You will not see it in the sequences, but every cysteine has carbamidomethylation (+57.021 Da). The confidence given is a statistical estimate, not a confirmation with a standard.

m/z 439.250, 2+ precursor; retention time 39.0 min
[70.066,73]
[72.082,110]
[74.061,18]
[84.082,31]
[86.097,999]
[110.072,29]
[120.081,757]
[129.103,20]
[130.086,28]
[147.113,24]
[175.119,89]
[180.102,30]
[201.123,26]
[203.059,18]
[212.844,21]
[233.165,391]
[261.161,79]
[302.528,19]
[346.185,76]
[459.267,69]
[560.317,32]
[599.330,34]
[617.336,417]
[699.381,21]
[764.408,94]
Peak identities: y1 at 175.119, y3 at 346.185, y4 at 459.267, y5 at 560.317, y6 at 617.336, y7 at 764.408, b2 at 261.161, y6-H2O at 599.330, a2 at 233.165, imm T at 74.061, imm L/I at 86.097, imm F at 120.081
Likeliest peptide: LFGTIGNR
Estimated probability: 0.99
Mods: none
Calculated monoisotopic mass: 876.4818 Da
Intensity explained: 87%
Cleavages seen: 6 of 7
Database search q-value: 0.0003
Observed mass: 876.485 Da

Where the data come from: The sample material stems from Microbacterium sp. The sample: strain: HG3. The protease used was trypsin. The spectra were recorded on Q Exactive HF.